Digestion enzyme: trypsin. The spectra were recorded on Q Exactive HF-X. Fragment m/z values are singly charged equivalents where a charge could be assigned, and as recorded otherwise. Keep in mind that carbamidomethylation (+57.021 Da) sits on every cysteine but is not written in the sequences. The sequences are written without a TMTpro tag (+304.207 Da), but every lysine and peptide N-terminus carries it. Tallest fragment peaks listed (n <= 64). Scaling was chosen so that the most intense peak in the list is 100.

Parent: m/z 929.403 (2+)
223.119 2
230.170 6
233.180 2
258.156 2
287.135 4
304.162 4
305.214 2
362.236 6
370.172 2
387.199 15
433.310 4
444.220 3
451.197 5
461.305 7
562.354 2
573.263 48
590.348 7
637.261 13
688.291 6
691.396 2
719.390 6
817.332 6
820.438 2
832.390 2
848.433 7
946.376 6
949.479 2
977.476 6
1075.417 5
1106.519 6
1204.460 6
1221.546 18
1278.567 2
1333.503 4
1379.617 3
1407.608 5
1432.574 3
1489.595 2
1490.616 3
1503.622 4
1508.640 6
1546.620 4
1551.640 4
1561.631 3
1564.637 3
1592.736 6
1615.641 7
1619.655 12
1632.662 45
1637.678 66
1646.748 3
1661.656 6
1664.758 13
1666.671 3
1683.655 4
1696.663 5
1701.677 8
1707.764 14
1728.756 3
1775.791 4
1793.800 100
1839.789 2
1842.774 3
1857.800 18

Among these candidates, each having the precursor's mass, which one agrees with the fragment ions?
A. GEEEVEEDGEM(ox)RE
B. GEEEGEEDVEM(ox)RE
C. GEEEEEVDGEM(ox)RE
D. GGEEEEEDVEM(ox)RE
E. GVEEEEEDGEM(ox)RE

Best fit: E

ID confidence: almost certain, 99%
Explained peaks: y5-CH4SO+ = 573.263, parent+ = 1857.800, b8+ = 1221.546, y3-CH4SO+ = 387.199, y5+ = 637.261, b3+ = 590.348, b5+ = 848.433, b2+ = 461.305, b1+ = 362.236, b4+ = 719.390, b6+ = 977.476, y6-CH4SO+ = 688.291, y8-CH4SO+ = 946.376, y7-CH4SO+ = 817.332, y10-CH4SO+ = 1204.460, b7+ = 1106.519, b10+ = 1407.608, y9-CH4SO+ = 1075.417, y3+ = 451.197, y2-NH3+ = 287.135, y2+ = 304.162, a2+ = 433.310, y11-CH4SO+ = 1333.503, y12-CH4SO+ = 1432.574, b12-CH4SO+ = 1646.748, a10+ = 1379.617, b9+ = 1278.567, tag ion = 305.214, a6+ = 949.479, a5+ = 820.438, a4+ = 691.396, a3+ = 562.354